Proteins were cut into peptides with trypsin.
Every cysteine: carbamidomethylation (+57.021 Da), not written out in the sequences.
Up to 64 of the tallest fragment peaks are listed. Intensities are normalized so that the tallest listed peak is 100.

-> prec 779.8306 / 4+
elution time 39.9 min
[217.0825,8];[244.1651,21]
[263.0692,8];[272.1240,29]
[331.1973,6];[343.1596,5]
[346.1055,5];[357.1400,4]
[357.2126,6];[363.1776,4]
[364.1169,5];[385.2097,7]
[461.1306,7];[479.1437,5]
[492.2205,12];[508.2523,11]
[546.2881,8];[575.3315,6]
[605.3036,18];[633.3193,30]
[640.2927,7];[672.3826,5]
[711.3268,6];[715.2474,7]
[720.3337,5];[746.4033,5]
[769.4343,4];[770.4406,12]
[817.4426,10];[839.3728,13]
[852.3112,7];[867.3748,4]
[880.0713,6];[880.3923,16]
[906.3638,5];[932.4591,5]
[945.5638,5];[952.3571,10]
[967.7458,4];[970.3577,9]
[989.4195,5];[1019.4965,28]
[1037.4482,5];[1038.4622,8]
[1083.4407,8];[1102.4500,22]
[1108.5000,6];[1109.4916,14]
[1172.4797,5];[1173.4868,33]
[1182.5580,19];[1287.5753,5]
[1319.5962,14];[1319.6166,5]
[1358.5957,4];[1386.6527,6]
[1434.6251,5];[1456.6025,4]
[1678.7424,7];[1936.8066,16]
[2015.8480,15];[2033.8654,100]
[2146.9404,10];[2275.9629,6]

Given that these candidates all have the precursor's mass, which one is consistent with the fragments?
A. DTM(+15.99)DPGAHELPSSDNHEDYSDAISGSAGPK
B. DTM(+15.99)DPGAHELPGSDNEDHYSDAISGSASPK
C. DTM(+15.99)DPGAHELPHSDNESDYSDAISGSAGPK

The answer is B. Matched ions (b and y): 12 for A, 23 for B and 12 for C.

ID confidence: very high
Ions assigned: b2 at 217.0825 | y2 at 244.1651 | internal M(+15.99)D at 263.0692 | y3 at 331.1973 | internal SASP at 343.1596 | b3-H2O at 346.1055 | internal PGSD at 357.1400 | internal PGAH at 363.1776 | b3 at 364.1169 | y4-NH3 at 385.2097 | b4-H2O at 461.1306 | b4 at 479.1437 | internal PGAHE at 492.2205 | y6 at 546.2881 | internal PGAHEL at 605.3036 | y7 at 633.3193 | y8 at 746.4033 | y9 at 817.4426 | y16++ at 839.3728 | y26+++ at 880.0713 | b9-CH4SO at 906.3638 | y10 at 932.4591 | b9-H2O at 952.3571 | b9 at 970.3577 | y11 at 1019.4965 | b10 at 1083.4407 | y12 at 1182.5580 | y26++ at 1319.5962 | y13 at 1319.6166 | y14 at 1434.6251 | y19 at 1936.8066 | y20-H2O at 2015.8480 | y20 at 2033.8654 | y21 at 2146.9404 | y22 at 2275.9629